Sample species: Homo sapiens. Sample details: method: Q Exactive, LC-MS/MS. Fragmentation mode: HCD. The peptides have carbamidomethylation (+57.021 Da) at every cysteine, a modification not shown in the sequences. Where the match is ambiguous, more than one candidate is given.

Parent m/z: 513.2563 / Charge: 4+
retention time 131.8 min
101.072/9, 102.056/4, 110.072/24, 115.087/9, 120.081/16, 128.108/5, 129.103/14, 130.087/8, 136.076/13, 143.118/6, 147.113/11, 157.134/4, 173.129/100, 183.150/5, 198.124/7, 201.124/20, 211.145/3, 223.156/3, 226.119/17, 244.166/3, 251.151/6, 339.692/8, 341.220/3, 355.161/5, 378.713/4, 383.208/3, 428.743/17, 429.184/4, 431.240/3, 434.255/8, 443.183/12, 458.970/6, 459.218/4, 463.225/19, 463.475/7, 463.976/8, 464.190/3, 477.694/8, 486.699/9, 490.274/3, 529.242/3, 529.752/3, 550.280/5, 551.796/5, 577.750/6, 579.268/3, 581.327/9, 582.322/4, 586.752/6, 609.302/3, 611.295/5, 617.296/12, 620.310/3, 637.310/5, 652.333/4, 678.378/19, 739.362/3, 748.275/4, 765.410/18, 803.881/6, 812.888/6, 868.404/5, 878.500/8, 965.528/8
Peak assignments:
147.113,y1
434.255,y3
581.327,y4
678.378,y5
339.692,y5 2+
765.410,y6
383.208,y6 2+
878.500,y7
965.528,y8
551.796,y9 2+
812.888,y13 2+
617.296,y15 3+
463.225,y15 4+
201.124,b2
586.752,b10 2+
129.103,y1-H2O
130.087,y1-NH3
431.240,y7-NH3 2+
739.362,y12-H2O 2+
803.881,y13-H2O 2+
868.404,y14-NH3 2+
577.750,b10-H2O 2+
173.129,a2
198.124,internal PQ-CO
226.119,internal PQ
355.161,internal PQE
101.072,imm(Q)
102.056,imm(E)
110.072,imm(H)
120.081,imm(F)
463.475,y15 4+ isotope
Call: TVPQEFMDHSISPFMRK, near certain, 99%
Modifications: none
Molecular formula: C91H140N24O26S2
Theoretical neutral mass: 2048.9812 Da
Mass error: +7.3 ppm
Matched intensity: 69%
Bond coverage: 10 of 16
Protein's organism: Homo sapiens
Stretches of unproven order: T1-V2, P3-Q4, E5-D8, M15-R16